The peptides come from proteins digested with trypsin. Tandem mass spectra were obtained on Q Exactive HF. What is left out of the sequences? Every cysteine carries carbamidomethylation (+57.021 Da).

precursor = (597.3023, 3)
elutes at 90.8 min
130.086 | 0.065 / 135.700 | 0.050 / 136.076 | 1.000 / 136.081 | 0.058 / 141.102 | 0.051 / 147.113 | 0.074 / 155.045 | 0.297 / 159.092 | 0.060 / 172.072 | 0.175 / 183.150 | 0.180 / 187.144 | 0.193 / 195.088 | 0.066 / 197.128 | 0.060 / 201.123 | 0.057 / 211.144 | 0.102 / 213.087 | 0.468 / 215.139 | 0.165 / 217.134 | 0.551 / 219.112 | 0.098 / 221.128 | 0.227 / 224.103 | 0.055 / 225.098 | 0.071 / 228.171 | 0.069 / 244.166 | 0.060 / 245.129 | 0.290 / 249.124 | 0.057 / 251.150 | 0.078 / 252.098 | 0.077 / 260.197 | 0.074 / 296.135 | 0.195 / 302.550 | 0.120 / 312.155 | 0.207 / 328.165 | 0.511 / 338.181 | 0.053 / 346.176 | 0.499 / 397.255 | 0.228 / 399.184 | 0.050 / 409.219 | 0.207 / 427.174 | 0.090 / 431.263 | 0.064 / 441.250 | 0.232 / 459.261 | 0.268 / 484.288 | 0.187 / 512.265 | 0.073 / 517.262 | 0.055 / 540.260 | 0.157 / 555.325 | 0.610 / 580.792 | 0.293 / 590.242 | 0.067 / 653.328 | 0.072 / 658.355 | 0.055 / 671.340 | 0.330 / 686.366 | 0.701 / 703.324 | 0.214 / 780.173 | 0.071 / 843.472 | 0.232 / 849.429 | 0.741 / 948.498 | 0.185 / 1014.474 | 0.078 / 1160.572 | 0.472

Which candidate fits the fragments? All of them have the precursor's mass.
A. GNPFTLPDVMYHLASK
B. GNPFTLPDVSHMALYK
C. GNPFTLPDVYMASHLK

C fits best.

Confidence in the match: 0.99
Ion assignments: y(1)-NH3 130.086, Imm-Y 136.076, y(1) 147.113, b(2)-NH3 155.045, b(2) 172.072, int. LP-CO 183.150, int. TL-CO 187.144, int. TL-H2O 197.128, int. LP 211.144, int. PD 213.087, int. TL 215.139, int. PF-CO 217.134, int. FT-CO 221.128, int. SH 225.098, int. PF 245.129, int. FT 249.124, int. HL 251.150, b(3)-NH3 252.098, y(2) 260.197, int. ASH 296.135, int. PDV 312.155, int. PFT-H2O 328.165, int. SHL 338.181, int. PFT 346.176, y(3) 397.255, int. ASHL 409.219, int. MASH 427.174, int. PFTL 459.261, y(4) 484.288, y(5) 555.325, y(10) 2+ 580.792, int. PFTLPD 671.340, y(6) 686.366, y(7) 849.429, y(8) 948.498, y(10) 1160.572